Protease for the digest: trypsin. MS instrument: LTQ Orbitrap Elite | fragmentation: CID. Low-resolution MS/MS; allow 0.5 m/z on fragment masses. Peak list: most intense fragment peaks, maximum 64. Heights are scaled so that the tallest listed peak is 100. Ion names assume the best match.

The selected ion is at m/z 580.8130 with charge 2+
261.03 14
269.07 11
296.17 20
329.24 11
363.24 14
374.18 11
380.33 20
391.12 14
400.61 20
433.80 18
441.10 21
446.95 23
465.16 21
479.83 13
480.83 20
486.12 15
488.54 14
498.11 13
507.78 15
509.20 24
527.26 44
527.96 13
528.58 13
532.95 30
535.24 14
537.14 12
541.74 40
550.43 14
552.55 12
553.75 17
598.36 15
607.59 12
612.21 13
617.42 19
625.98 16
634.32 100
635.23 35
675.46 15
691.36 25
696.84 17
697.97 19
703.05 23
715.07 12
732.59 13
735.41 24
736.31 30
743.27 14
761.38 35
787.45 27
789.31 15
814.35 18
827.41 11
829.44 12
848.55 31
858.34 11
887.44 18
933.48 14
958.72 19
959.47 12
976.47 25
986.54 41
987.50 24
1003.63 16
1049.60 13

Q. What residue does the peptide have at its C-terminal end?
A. The residue is arginine (R).

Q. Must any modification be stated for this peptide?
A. Yes, formylation on the N-terminus.

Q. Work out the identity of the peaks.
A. y3 +AQR (374.18), y5 +PY (634.32), y6 +T (735.41), y7 +L (848.55), y8 +Q (976.47), b4 (527.26), b6 +PY (787.45), b8 +AQ (986.54), b2-NH3 (296.17), y5 isotope (635.23), b8 isotope (987.50)

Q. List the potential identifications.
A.
1. (fo)-RQLTPYAQR - 0.85

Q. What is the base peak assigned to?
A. m/z: 634.32 | Ion: y5 | Description: the last 5 residues (PYAQR), charge 1+

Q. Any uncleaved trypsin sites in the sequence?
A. 1, located after R1.

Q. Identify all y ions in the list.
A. y3, y5, y6, y7 and y8.